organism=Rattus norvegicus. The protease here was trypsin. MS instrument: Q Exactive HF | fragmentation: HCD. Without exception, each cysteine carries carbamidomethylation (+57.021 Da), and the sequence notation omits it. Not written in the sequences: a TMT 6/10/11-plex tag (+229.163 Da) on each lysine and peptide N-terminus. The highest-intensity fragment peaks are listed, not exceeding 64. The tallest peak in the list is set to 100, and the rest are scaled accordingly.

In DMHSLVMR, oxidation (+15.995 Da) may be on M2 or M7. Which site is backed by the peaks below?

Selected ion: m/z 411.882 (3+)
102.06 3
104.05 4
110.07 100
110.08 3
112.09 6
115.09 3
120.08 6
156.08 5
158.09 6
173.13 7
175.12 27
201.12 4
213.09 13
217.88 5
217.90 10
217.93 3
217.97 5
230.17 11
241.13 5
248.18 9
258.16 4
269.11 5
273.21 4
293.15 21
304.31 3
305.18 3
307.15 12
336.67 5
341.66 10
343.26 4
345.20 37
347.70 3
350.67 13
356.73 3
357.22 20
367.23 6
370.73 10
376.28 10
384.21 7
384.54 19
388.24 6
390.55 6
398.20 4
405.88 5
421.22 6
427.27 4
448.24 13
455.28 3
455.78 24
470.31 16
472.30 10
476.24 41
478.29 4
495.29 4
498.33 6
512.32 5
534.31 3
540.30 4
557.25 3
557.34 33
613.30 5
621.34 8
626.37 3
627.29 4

The site that agrees with b3 2+ at 307.15, b4 2+ at 350.67 and b2 at 476.24 is M7 and not M2. The site is M7: DMHSLVM[+15.9949]R.

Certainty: firm
Marked peaks: 104.05 is M immonium, 110.07 is H immonium, 112.09 is R-NH3 immonium, 158.09 is y1-NH3, 173.13 is internal SL-CO, 175.12 is y1, 201.12 is internal SL, 230.17 is intact tag, 258.16 is y2-CH4SO, 269.11 is internal MH, 307.15 is b3 2+, 341.66 is b4-H2O 2+, 345.20 is b1, 350.67 is b4 2+, 357.22 is y3-CH4SO, 390.55 is p-CH4SO 3+, 398.20 is b5-H2O 2+, 405.88 is p-H2O 3+, 421.22 is y3, 448.24 is a2, 470.31 is y4-CH4SO, 476.24 is b2, 534.31 is y4, 557.34 is y5-CH4SO, 613.30 is b3, 621.34 is y5